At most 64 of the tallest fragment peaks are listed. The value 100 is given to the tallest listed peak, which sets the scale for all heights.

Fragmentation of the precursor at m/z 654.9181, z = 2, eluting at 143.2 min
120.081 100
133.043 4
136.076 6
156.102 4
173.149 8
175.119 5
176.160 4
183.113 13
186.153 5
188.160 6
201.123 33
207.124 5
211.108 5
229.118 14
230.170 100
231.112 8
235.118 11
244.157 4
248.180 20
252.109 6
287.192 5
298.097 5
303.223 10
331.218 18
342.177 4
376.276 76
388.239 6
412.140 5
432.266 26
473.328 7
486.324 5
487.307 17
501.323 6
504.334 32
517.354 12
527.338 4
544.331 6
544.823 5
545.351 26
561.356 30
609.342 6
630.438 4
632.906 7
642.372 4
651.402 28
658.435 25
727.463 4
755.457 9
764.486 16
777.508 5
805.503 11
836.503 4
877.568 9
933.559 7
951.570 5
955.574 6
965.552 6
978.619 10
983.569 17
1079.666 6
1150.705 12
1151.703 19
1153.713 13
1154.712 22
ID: [TMT6plex]-TTLLFQK[TMT6plex]
Est. probability: 0.99
Could also be: none close
PTMs: a TMT 6/10/11-plex tag on the N-terminus and a TMT 6/10/11-plex tag on K7
Formula: C56[13C]8H107N11[15N]2O15
Theoretical neutral mass: 1307.8219 Da
Mass error: -0.2 ppm
Bonds covered: 6 of 6
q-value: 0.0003
Source protein: Proto-oncogene c-Rel (REL, Q04864)
Organism: Homo sapiens
Residues the ladder does not order: none
Annotation:
mz,ion
120.08,imm F
230.17,intact tag
303.22,a1
331.22,b1
376.28,y1
432.27,b2
486.32,y2-H2O
487.31,y2-NH3
504.33,y2
517.35,a3
527.34,b3-H2O
545.35,b3
630.44,a4
651.40,y3
658.44,b4
764.49,y4
777.51,a5
805.50,b5
877.57,y5
933.56,b6
978.62,y6

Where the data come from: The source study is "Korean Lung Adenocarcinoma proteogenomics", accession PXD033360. This one is from Homo sapiens. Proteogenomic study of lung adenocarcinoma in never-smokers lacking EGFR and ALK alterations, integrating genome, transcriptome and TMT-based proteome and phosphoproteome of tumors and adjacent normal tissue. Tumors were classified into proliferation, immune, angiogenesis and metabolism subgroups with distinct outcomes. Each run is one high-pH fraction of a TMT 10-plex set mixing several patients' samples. Recorded for this sample: material: lung tissue; clinical group: never-smoker lung adenocarcinoma without EGFR or ALK alteration; extract: tryptic peptides, high-pH reversed-phase fraction, global proteome; fraction: 5. Proteolytic enzyme: trypsin. Note that the data were acquired on Q Exactive with HCD fragmentation.